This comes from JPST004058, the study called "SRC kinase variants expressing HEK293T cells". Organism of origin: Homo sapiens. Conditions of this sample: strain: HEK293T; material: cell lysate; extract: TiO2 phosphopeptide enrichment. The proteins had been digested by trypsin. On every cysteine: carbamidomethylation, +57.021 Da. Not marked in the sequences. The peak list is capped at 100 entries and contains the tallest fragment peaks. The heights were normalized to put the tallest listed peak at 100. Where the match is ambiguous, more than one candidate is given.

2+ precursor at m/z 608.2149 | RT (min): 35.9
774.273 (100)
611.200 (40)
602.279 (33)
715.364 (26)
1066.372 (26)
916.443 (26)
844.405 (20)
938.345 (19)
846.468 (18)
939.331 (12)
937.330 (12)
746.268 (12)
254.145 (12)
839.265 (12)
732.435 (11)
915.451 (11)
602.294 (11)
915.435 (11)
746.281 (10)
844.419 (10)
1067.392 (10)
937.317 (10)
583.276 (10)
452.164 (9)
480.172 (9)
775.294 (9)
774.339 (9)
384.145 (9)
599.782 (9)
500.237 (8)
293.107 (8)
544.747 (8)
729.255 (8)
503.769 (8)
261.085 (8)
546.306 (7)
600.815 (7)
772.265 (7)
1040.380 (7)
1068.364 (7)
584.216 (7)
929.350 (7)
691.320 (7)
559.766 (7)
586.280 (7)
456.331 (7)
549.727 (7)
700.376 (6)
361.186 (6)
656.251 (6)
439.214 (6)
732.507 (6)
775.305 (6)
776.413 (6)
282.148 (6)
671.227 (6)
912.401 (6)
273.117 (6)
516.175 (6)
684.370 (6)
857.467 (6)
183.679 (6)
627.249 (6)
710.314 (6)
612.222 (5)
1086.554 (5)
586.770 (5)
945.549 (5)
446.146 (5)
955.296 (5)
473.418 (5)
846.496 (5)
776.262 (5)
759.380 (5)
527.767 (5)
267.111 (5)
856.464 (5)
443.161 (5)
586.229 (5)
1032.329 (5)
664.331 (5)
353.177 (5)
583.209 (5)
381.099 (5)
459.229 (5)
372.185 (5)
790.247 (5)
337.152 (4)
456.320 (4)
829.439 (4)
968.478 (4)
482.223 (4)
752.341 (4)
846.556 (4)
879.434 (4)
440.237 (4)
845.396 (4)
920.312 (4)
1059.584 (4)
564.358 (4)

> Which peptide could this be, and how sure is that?
- HY[Phospho]VMYYEM 0.95

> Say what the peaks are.
381.099: b2
480.172: b3
611.200: b4
774.273: b5
937.330: b6
1066.372: b7
452.164: a3
583.209: a4

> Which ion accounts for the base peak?
The ion b5 gives the peak at m/z 774.273; it corresponds to the first 5 residues (HYVMY), charge 1+.

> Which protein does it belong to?
Transducin-like enhancer protein 1 (TLE1, Q04724), residues 60 to 67; it is shared, with other genes numbering 4.

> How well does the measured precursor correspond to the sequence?
Computed m/z 608.2162, giving -2.1 ppm error.

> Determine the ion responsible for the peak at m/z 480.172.
m/z 480.172 = b3; the first 3 residues (HYV), charge 1+.